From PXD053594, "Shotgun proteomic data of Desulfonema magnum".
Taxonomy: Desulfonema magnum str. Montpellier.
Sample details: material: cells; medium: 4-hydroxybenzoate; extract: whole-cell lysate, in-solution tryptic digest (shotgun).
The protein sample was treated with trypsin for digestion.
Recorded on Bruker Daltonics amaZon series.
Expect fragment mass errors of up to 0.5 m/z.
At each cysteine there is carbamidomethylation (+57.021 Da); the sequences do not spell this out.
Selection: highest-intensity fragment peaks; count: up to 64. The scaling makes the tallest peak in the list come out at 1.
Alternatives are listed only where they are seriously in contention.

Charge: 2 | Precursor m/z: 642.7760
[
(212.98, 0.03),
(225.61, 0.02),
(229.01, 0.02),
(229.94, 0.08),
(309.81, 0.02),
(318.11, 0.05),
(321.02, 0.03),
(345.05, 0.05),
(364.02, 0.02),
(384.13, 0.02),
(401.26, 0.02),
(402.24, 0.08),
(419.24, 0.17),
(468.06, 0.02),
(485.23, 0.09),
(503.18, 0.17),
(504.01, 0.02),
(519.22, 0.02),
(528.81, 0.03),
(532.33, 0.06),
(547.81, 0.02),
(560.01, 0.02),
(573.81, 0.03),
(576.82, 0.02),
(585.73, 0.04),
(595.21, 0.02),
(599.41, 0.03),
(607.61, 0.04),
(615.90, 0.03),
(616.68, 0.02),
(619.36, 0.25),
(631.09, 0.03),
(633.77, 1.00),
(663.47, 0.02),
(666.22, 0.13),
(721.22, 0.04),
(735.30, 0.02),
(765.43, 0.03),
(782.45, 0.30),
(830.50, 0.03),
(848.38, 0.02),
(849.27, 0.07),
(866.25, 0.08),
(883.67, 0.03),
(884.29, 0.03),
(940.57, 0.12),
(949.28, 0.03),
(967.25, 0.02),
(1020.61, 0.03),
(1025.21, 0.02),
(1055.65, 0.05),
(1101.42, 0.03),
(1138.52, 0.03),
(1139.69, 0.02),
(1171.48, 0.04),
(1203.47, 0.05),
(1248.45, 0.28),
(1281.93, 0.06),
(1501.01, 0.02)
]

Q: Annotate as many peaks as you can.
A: 318.11 [y3], 419.24 [y4], 532.33 [y5], 619.36 [y6], 782.45 [y7], 940.57 [y9], 1055.65 [y10], 585.73 [y11++], 229.94 [b2], 345.05 [b3], 503.18 [b5], 666.22 [b6], 866.25 [b8], 967.25 [b9], 1138.52 [b11], 401.26 [y4-H2O], 765.43 [y7-NH3], 212.98 [b2-NH3], 384.13 [b4-H2O], 485.23 [b5-H2O], 735.30 [b7-H2O], 848.38 [b8-H2O], 849.27 [b8-NH3], 949.28 [b9-H2O], 402.24 [b4 or y4-NH3], 633.77 [parent-H2O++], 504.01 [b5 iso1], 1139.69 [b11 iso1]

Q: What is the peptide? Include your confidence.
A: NDDGTYSITGNK
Match probability: 0.99

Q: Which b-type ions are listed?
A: b2, b3, b5, b6, b8, b9 and b11.

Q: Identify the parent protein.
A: 3-methylmercaptopropionyl-CoA dehydrogenase (dnm_067290, A0A975BS17), residues 183 to 194 (not unique: other genes encoding it, 1).

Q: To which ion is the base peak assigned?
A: m/z 633.77, ion parent-H2O++, the whole peptide after loss of water.